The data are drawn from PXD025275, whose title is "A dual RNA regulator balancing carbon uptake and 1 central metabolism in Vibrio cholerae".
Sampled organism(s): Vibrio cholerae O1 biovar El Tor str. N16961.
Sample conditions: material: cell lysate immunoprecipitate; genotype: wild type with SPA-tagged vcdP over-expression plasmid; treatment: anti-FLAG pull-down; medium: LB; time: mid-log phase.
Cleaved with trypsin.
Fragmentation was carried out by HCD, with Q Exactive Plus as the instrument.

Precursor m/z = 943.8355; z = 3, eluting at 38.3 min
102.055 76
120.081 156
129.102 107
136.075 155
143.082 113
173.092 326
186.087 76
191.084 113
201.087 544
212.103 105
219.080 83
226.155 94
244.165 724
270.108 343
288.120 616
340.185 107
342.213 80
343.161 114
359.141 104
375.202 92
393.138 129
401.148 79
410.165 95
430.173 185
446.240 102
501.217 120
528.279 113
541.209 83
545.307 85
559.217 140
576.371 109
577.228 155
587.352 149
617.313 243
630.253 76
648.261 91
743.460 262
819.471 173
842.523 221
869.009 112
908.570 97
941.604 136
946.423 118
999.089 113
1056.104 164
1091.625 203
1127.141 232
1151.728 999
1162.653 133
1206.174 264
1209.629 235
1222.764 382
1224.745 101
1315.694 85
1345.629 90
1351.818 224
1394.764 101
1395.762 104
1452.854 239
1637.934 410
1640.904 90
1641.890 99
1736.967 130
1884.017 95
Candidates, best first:
1. AESMSAAANIFVGQTEAPLVVRPFVPK [firm, 99%]
Mass error: -1.7 ppm
Explained intensity: 75%
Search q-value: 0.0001
From protein: Nucleoside permease (VC_2352, Q9KPL5)
Organism: Vibrio cholerae
Precursor neutral mass: 2828.485 Da
Peak annotations:
- 102.06: Imm-E
- 120.08: Imm-F
- 129.10: y1-H2O
- 143.08: internal-AA
- 173.09: a2
- 186.09: internal-AN
- 191.08: internal-SM-CO
- 201.09: b2
- 219.08: internal-SM
- 226.16: y2-H2O
- 244.17: y2
- 270.11: b3-H2O
- 288.12: b3
- 375.20: internal-NIF
- 401.15: b4-H2O
- 446.24: internal-ANIF
- 559.22: b6-H2O
- 576.37: y10(2+)
- 577.23: b6
- 587.35: y5
- 630.25: b7-H2O
- 648.26: b7
- 743.46: y6
- 819.47: y15(2+)
- 842.52: y7
- 869.01: y16(2+)
- 941.60: y8
- 946.42: b10
- 999.09: y18(2+)
- 1056.10: y19(2+)
- 1091.63: y20(2+)
- 1127.14: y21(2+)
- 1151.73: y10
- 1162.65: y22(2+)
- 1206.17: y23(2+)
- 1222.76: y11
- 1351.82: y12
- 1452.85: y13
- 1637.93: y15